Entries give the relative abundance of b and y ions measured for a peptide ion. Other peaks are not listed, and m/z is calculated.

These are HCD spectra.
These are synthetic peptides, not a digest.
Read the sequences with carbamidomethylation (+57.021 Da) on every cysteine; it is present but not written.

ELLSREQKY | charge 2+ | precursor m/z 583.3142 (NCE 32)
(182.08,32) (y_1)
(243.13,55) (b_2)
(310.18,30) (y_2)
(462.25,17) (y_7++)
(492.78,18) (b_8++)
(518.79,13) (y_8++)
(599.35,7) (b_5)
(723.38,11) (y_5)
(728.39,17) (b_6)
(810.41,71) (y_6)
(856.45,34) (b_7)
(923.49,100) (y_7)
(984.55,17) (b_8)
(1036.58,6) (y_8)

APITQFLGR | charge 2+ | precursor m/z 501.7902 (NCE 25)
(169.10,29) (b_2)
(175.12,2) (y_1)
(232.14,8) (y_2)
(282.18,13) (b_3)
(345.22,6) (y_3)
(361.20,2) (y_6++)
(383.23,7) (b_4)
(417.75,5) (y_7++)
(466.27,100) (y_8++)
(492.29,19) (y_4)
(511.29,4) (b_5)
(620.35,22) (y_5)
(658.36,2) (b_6)
(721.40,67) (y_6)
(771.44,2) (b_7)
(834.48,33) (y_7)
(931.54,3) (y_8)

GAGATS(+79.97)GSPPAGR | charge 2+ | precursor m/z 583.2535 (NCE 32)
(129.07,8) (b_2)
(175.12,6) (y_1)
(186.09,38) (b_3)
(232.14,6) (y_2)
(257.12,20) (b_4)
(303.18,4) (y_3)
(358.17,11) (b_5)
(400.23,9) (y_4)
(455.19,7) (y_9++)
(497.28,100) (y_5)
(808.33,43) (y_8)
(909.38,33) (y_9)
(980.42,3) (y_10)
(1037.44,5) (y_11)

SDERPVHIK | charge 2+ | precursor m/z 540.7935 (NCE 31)
(147.11,26) (y_1)
(203.07,3) (b_2)
(260.20,30) (y_2)
(375.24,9) (y_6++)
(397.26,5) (y_3)
(411.20,85) (b_7++)
(439.76,100) (y_7++)
(467.74,14) (b_8++)
(488.21,6) (b_4)
(593.38,6) (y_5)
(684.33,24) (b_6)
(821.39,57) (b_7)
(934.47,15) (b_8)

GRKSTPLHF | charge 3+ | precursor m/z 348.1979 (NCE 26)
(166.09,56) (y_1)
(171.62,5) (b_3++)
(214.13,10) (b_2)
(215.13,12) (b_4++)
(257.14,67) (y_4++)
(265.66,22) (b_5++)
(303.15,75) (y_2)
(307.67,4) (y_5++)
(314.18,4) (b_6++)
(342.22,30) (b_3)
(370.72,18) (b_7++)
(415.23,2) (y_7++)
(416.23,20) (y_3)
(429.26,12) (b_4)
(439.25,73) (b_8++)
(513.28,100) (y_4)
(530.30,20) (b_5)
(614.33,6) (y_5)
(740.44,14) (b_7)

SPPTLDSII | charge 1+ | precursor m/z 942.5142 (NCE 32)
(185.09,100) (b_2)
(282.14,27) (b_3)
(383.19,54) (b_4)
(496.28,36) (b_5)
(611.30,62) (b_6)
(698.34,53) (b_7)
(758.43,21) (y_7)
(811.42,43) (b_8)
(855.48,66) (y_8)

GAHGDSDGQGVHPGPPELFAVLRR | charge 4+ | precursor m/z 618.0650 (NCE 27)
(129.07,1) (b_2)
(175.12,8) (y_1)
(266.12,22) (b_3)
(307.71,2) (y_5++)
(323.15,5) (b_4)
(381.24,1) (y_6++)
(399.91,1) (y_10+++)
(437.78,5) (y_7++)
(438.17,3) (b_5)
(441.67,3) (b_10++)
(444.30,2) (y_3)
(451.27,3) (y_12+++)
(496.95,11) (y_13+++)
(525.21,2) (b_6)
(543.37,1) (y_4)
(548.98,2) (y_15+++)
(559.73,32) (b_12++)
(599.36,5) (y_10++)
(610.68,17) (y_17+++)
(627.87,7) (y_11++)
(636.77,2) (b_14++)
(640.23,6) (b_7)
(649.02,2) (y_18+++)
(676.40,100) (y_12++)
(678.03,9) (y_19+++)
(716.37,10) (y_20+++)
(735.38,57) (y_21+++)
(744.93,13) (y_13++)
(765.71,3) (b_23+++)
(781.06,2) (y_22+++)
(798.35,6) (b_17++)
(822.97,3) (y_15++)
(854.89,2) (b_18++)
(882.33,5) (b_10)
(981.40,11) (b_11)
(1118.46,1) (b_12)

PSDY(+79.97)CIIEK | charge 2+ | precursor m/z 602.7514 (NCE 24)
(147.11,34) (y_1)
(185.09,28) (b_2)
(276.16,58) (y_2)
(300.12,14) (b_3)
(389.24,26) (y_3)
(502.32,4) (y_4)
(543.15,15) (b_4)
(554.23,22) (y_8++)
(662.35,9) (y_5)
(703.18,21) (b_5)
(816.26,53) (b_6)
(905.38,16) (y_6)
(929.35,50) (b_7)
(1020.41,52) (y_7)
(1058.39,30) (b_8)
(1107.44,100) (y_8)

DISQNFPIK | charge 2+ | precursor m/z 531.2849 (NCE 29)
(147.11,6) (y_1)
(229.12,19) (b_2)
(260.20,1) (y_2)
(316.15,2) (b_3)
(357.25,25) (y_3)
(417.23,5) (y_7++)
(504.32,7) (y_4)
(618.36,14) (y_5)
(705.32,2) (b_6)
(746.42,8) (y_6)
(833.45,100) (y_7)

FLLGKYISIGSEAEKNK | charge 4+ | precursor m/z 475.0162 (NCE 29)
(147.11,6) (y_1)
(261.16,36) (y_2)
(295.17,4) (y_5++)
(359.69,3) (y_6++)
(374.24,6) (b_3)
(389.25,6) (y_3)
(403.21,9) (y_7++)
(431.72,39) (y_8++)
(488.26,14) (y_9++)
(489.60,9) (y_13+++)
(508.61,24) (y_14+++)
(518.29,7) (y_4)
(531.77,31) (y_10++)
(546.30,100) (y_15+++)
(559.36,2) (b_5)
(584.00,19) (y_16+++)
(588.32,10) (y_11++)
(589.33,15) (y_5)
(590.34,4) (b_11++)
(669.85,16) (y_12++)
(718.37,6) (y_6)
(722.42,6) (b_6)
(733.90,3) (y_13++)
(754.90,1) (b_14++)
(762.41,15) (y_14++)
(805.41,6) (y_7)
(818.95,2) (y_15++)
(835.51,2) (b_7)
(862.43,21) (y_8)
(922.54,2) (b_8)
(975.51,1) (y_9)
(1062.54,3) (y_10)

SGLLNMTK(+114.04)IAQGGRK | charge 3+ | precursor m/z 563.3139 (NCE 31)
(145.06,5) (b_2)
(147.11,4) (y_1)
(258.14,41) (b_3)
(273.16,1) (y_5++)
(308.68,3) (y_6++)
(360.24,2) (y_3)
(365.22,2) (y_7++)
(371.23,5) (b_4)
(417.26,15) (y_4)
(485.27,2) (b_5)
(486.29,7) (y_8++)
(536.81,24) (y_9++)
(545.32,21) (y_5)
(602.33,37) (y_10++)
(616.35,31) (y_6)
(659.36,100) (y_11++)
(664.85,3) (b_12++)
(715.90,83) (y_12++)
(729.44,15) (y_7)
(772.44,10) (y_13++)
(800.95,5) (y_14++)
(959.50,3) (b_8)
(971.57,5) (y_8)
(1072.62,5) (y_9)

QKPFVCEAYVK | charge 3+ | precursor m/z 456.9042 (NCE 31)
(147.11,36) (y_1)
(246.18,30) (y_2)
(300.68,1) (b_5++)
(385.18,18) (y_6++)
(409.24,27) (y_3)
(445.22,3) (b_7++)
(480.28,49) (y_4)
(501.28,5) (b_4)
(556.78,23) (y_9++)
(600.35,7) (b_5)
(609.32,59) (y_5)
(620.82,8) (y_10++)
(769.35,100) (y_6)
(868.42,19) (y_7)
(1015.49,10) (y_8)
(1112.54,9) (y_9)

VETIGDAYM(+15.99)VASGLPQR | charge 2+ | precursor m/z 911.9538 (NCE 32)
(175.12,19) (y_1)
(229.12,53) (b_2)
(303.18,3) (y_2)
(330.17,49) (b_3)
(400.23,100) (y_3)
(513.31,8) (y_4)
(570.34,26) (y_5)
(615.30,3) (b_6)
(657.37,48) (y_6)
(686.34,6) (b_7)
(728.40,75) (y_7)
(827.47,40) (y_8)
(849.40,3) (b_8)
(974.51,29) (y_9)
(996.43,3) (b_9)
(1137.57,29) (y_10)
(1208.61,19) (y_11)
(1323.64,17) (y_12)
(1380.66,51) (y_13)
(1493.74,6) (y_14)
(1594.79,6) (y_15)

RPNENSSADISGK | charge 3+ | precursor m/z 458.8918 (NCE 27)
(147.11,10) (y_1)
(204.13,17) (y_2)
(254.16,39) (b_2)
(291.17,48) (y_3)
(306.15,5) (b_5++)
(349.66,23) (b_6++)
(368.20,16) (b_3)
(404.25,36) (y_4)
(497.25,47) (b_4)
(519.28,77) (y_5)
(542.75,19) (b_10++)
(561.26,6) (y_11++)
(590.31,100) (y_6)
(611.29,52) (b_5)
(677.35,56) (y_7)
(698.32,20) (b_6)
(764.38,25) (y_8)
(785.35,8) (b_7)
(971.42,8) (b_9)